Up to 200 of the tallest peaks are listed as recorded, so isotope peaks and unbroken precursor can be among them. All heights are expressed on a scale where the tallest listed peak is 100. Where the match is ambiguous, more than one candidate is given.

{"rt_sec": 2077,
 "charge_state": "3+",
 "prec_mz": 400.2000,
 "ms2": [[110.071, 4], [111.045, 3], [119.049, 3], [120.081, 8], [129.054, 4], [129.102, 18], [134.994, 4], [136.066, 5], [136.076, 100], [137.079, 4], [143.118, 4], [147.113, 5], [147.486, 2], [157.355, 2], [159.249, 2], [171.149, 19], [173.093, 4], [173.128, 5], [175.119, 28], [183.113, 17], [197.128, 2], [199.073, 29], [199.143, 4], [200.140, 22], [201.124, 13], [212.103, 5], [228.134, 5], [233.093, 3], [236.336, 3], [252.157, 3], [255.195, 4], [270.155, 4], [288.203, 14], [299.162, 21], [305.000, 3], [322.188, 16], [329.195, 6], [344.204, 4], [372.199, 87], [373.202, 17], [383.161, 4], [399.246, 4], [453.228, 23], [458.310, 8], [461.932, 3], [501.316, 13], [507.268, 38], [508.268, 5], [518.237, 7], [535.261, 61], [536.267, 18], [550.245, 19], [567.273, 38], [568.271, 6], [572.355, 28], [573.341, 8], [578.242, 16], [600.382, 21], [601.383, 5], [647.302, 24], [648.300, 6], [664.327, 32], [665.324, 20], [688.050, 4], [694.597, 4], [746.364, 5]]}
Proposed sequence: RTNYPNMFR
Probability: 99%
Modifications: none
Theoretical neutral mass: 1197.5713 Da
Precursor mass error: +5.7 ppm
Cleavages seen: 6 of 8
From protein: Cyclic nucleotide-gated channel alpha-3 (CNGA3, Q16281)
Protein positions: 294-302
Taxon: Homo sapiens
Order not shown by the fragments: R1-N3
Fragment assignments: {"120.081": "F immonium", "136.076": "Y immonium", "137.079": "Y immonium 13C", "175.119": "y1", "212.103": "int(PN)", "322.188": "y2", "344.204": "a3", "372.199": "b3", "373.202": "b3 13C", "453.228": "y3", "507.268": "a4", "508.268": "a4 13C", "518.237": "b4-NH3", "535.261": "b4", "536.267": "b4 13C", "550.245": "y4-NH3", "567.273": "y4", "568.271": "y4 13C", "647.302": "y5-NH3", "648.300": "y5-NH3 13C", "664.327": "y5", "665.324": "y5 13C", "746.364": "b6"}

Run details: The specimen is from Homo sapiens. Note that fragmentation was by HCD.